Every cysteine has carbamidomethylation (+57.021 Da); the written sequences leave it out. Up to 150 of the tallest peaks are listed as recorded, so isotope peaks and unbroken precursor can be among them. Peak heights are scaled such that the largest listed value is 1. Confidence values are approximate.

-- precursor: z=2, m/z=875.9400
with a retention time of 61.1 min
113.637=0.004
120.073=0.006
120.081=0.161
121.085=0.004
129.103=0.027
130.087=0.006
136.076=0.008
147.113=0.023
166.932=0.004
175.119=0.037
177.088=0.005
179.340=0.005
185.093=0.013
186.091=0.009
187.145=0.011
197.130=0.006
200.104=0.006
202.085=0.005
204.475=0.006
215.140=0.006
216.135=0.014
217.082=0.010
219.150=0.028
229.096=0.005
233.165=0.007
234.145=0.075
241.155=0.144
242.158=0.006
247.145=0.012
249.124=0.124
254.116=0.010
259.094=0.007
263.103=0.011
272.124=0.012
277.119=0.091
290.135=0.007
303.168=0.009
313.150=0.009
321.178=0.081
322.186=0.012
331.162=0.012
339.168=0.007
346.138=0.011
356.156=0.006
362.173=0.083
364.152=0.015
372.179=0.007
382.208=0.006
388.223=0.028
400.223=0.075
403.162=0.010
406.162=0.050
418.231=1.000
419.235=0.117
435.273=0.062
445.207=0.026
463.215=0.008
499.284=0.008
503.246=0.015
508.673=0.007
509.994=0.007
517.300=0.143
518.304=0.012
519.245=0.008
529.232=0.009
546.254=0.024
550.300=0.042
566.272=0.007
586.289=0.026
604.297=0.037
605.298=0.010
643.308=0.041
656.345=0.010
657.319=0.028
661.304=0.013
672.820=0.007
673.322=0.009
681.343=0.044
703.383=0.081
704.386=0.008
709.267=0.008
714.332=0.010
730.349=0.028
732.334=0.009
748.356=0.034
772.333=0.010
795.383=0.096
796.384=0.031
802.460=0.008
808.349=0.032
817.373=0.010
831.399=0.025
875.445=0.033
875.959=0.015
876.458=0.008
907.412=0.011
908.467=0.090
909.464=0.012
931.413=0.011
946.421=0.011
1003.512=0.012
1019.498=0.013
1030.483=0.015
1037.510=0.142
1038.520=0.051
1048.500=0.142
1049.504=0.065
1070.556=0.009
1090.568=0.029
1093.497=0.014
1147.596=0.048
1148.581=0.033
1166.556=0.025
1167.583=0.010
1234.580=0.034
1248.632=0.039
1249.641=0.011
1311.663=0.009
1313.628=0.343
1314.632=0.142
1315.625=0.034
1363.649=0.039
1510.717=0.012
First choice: [+42.0106]-VVFDTGSSNVWVPSSK
How sure: 0.99
Formula: C79H119N19O26
Calculated mass: 1749.8574 Da
Precursor mass error: +4.6 ppm
Intensity explained: 59%
Cleavages seen: 13 of 15
Fragment assignments:
147.113,y1 +K
234.145,y2 +S
321.178,y3 +S
418.231,y4 +P
517.300,y5 +V
703.383,y6 +W
802.460,y7 +V
1003.512,y9 +SN
1090.568,y10 +S
1147.596,y11 +G
1248.632,y12 +T
1363.649,y13 +D
1510.717,y14 +F
241.155,b2 +[+42.0106]-VV
388.223,b3 +F
503.246,b4 +D
604.297,b5 +T
748.356,b7 +GS
1048.500,b10 +SNV
1234.580,b11 +W
129.103,y1-H2O
130.087,y1-NH3
216.135,y2-H2O
303.168,y3-H2O
400.223,y4-H2O
499.284,y5-H2O
673.322,y13-H2O(2+)
586.289,b5-H2O
643.308,b6-H2O
730.349,b7-H2O
817.373,b8-H2O
931.413,b9-H2O
1030.483,b10-H2O
185.093,int. PS
197.130,int. VP
217.082,int. DT
219.150,int. VF-CO
247.145,int. VF
254.116,int. PSS-H2O
263.103,int. FD
272.124,int. PSS
346.138,int. GSSN
362.173,int. VFD
364.152,int. FDT
120.081,immonium F
121.085,immonium F isotope
242.158,b2 isotope
419.235,y4 isotope
518.304,y5 isotope
605.298,b5 isotope
704.386,y6 isotope
1049.504,b10 isotope
1249.641,y12 isotope

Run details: Species: Homo sapiens. Digestion: trypsin. Fragmentation by HCD.